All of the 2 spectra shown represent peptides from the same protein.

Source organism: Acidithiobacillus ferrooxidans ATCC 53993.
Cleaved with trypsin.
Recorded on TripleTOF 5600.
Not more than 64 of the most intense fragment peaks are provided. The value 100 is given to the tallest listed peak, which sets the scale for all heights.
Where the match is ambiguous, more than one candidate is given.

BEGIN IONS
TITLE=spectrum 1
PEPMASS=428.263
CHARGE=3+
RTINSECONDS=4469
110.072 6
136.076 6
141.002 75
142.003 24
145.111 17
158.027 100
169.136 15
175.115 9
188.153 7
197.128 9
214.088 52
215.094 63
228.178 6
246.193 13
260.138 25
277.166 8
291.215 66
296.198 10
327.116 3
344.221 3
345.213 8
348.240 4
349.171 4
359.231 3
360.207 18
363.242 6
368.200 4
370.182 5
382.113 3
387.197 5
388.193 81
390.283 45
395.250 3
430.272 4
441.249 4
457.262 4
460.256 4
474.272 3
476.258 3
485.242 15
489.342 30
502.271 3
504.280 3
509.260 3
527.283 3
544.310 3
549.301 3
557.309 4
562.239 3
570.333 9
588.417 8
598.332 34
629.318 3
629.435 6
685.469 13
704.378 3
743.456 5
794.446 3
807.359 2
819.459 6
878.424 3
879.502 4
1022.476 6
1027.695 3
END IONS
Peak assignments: 291.215 (y1+), 390.283 (y2+), 489.342 (y3+), 588.417 (y4+), 685.469 (y5+), 260.138 (b1+), 388.193 (b2+), 485.242 (b3+), 598.332 (b4+), 794.446 (b6+), 370.182 (b2-H2O+), 570.333 (a4+)
Ranking:
* [iTRAQ4plex]-DQPLPVVVK[iTRAQ4plex] | 0.99

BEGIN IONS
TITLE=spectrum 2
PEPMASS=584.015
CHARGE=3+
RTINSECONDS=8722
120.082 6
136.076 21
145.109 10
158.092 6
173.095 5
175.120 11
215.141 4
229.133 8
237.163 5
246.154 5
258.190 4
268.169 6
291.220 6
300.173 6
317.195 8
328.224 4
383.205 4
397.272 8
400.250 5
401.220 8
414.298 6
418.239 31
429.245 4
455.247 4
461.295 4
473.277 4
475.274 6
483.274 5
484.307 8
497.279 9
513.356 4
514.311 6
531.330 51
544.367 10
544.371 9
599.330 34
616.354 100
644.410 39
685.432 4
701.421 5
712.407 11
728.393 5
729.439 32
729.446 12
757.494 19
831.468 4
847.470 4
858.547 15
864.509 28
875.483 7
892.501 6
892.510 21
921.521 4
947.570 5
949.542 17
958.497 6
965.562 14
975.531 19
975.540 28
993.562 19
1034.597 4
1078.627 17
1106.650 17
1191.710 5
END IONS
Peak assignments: 175.120 (y1+), 246.154 (y2+), 317.195 (y3+), 418.239 (y4+), 531.330 (y5+), 644.410 (y6+), 757.494 (y7+), 858.547 (y8+), 258.190 (b1+), 414.298 (b2+), 616.354 (b4+), 729.439 (b5+), 892.501 (b6+), 993.562 (b7+), 497.279 (b7++), 1106.650 (b8+), 158.092 (y1-NH3+), 229.133 (y2-NH3+), 401.220 (y4-NH3+), 397.272 (b2-NH3+), 484.307 (b3-NH3+), 599.330 (b4-NH3+), 300.173 (b4-NH3++), 712.407 (b5-NH3+), 875.483 (b6-NH3+), 975.540 (b7-H2O+), 864.509 (a6+), 965.562 (a7+), 215.141 (int. TL), 328.224 (int. TLL), 136.076 (imm. Y), 145.109 (tag ion)
Ranking:
* [iTRAQ4plex]-LRSDLYTLLLTAAR | 0.99

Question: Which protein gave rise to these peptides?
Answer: Phosphoribosylamine--glycine ligase (purD, A0A2W1KCP5).

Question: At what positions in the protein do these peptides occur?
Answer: DQPLPVVVK (139-147), LRSDLYTLLLTAAR (297-310).

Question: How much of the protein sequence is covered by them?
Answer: 23/420 residues (5%).